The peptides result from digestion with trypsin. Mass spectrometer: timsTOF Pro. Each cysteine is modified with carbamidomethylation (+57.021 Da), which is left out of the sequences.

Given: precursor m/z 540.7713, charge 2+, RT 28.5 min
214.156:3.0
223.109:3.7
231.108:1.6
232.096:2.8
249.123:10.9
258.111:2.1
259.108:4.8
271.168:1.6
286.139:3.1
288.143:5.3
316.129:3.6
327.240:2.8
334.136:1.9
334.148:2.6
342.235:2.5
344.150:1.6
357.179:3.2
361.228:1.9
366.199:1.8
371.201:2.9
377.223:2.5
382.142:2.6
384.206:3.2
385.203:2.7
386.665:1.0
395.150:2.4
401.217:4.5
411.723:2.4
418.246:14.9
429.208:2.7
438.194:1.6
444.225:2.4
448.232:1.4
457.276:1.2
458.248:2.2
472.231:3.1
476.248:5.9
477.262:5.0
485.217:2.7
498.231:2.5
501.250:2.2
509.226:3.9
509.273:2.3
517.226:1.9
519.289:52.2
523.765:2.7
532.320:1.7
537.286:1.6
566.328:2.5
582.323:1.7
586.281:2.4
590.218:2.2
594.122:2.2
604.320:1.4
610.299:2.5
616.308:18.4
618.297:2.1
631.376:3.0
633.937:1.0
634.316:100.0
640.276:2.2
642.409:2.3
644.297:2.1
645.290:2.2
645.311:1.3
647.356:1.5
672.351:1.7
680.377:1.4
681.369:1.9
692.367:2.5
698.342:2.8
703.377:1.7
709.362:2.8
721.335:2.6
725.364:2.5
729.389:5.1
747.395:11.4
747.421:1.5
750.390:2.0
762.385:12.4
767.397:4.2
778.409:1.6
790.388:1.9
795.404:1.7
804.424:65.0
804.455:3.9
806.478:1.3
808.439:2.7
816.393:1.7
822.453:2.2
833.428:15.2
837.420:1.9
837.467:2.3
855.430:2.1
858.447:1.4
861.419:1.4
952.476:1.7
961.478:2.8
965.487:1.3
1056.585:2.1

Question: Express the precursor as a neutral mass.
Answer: 1079.528 Da, obtained as 2 × (m/z − 1.00728).

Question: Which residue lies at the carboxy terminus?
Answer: Arginine [R].

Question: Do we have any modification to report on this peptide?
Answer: No.

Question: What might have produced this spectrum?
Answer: EFGLDTGSVR (prob. 99%)

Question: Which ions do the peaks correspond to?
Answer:
  418.246 y4
  519.289 y5
  634.316 y6
  747.395 y7
  804.424 y8
  476.248 y9 2+
  334.136 b3
  401.217 y4-NH3
  616.308 y6-H2O
  729.389 y7-H2O
  259.108 b2-H2O
  316.129 b3-H2O
  429.208 b4-H2O
  645.290 b6-H2O
  249.123 a2
  286.139 internal GLD

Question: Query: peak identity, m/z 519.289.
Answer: The identity of the m/z 519.289 peak is y5: the last 5 residues (TGSVR), charge 1+.

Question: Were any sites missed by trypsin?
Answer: None present.

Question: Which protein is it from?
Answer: Ribokinase (rbsK, Q57A76), residues 82 to 91.

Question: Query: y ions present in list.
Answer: y4, y5, y6, y7, y8 and y9.